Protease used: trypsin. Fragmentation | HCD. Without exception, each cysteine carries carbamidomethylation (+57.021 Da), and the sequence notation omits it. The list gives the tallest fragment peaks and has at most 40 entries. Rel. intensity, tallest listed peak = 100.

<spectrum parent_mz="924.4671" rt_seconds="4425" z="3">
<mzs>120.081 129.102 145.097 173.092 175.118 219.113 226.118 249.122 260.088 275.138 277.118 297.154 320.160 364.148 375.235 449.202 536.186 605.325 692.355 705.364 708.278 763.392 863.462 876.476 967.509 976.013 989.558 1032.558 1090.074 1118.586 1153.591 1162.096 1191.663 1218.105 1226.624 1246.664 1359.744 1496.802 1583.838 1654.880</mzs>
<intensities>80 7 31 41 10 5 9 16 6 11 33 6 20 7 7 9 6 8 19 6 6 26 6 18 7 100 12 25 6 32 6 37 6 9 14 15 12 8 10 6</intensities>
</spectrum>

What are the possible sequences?
TAFESGDLPQAASHLQELLASTESIR, probability 99%

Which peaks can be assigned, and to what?
immonium F (120.08); a2 (145.10); b2 (173.09); y1 (175.12); internal AF (219.11); internal PQ (226.12); internal FE-CO (249.12); internal SGD (260.09); internal FE (277.12); internal PQA (297.15); b3 (320.16); internal FES (364.15); y3 (375.24); b4 (449.20); y5 (605.33); y6 (692.36); b7 (708.28); y7 (763.39); y16²⁺ (863.46); y8 (876.48); y18-NH3²⁺ (967.51); y18²⁺ (976.01); y9 (989.56); y19²⁺ (1032.56); y20²⁺ (1090.07); y22-NH3²⁺ (1153.59); y22²⁺ (1162.10); y23-NH3²⁺ (1218.11); y23²⁺ (1226.62); y11 (1246.66); y12 (1359.74); y13 (1496.80); y14 (1583.84); y15 (1654.88)

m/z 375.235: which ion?
What appears at m/z 375.235 is y3, namely the last 3 residues (SIR), charge 1+.